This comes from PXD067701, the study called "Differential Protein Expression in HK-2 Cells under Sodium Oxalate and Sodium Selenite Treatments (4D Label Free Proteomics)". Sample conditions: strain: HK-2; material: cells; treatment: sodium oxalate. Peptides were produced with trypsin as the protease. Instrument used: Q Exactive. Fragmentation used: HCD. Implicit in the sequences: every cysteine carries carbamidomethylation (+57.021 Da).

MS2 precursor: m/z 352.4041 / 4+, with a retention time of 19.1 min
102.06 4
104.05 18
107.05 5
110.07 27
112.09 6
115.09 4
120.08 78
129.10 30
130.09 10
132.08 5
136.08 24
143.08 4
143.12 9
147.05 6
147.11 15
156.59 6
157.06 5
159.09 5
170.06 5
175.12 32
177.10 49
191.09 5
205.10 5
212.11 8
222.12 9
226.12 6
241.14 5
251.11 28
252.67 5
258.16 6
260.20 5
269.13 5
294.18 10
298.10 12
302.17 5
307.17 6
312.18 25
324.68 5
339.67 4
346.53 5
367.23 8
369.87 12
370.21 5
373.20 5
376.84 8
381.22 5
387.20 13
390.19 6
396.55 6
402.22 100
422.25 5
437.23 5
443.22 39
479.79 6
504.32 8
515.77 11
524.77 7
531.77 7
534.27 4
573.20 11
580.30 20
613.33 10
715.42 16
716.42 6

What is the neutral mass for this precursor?
Subtract 1.00728 from the m/z and multiply the result by 4: 1405.587 Da.

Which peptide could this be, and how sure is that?
* DYCHSMGIMHR, probability 0.95

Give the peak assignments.
104.05 [immonium M] | 110.07 [immonium H] | 112.09 [immonium R-NH3] | 136.08 [immonium Y] | 156.59 [y2++] | 175.12 [y1] | 222.12 [y3++] | 251.11 [a2] | 307.17 [y5++] | 312.18 [y2] | 376.84 [y9+++] | 443.22 [y3] | 613.33 [y5]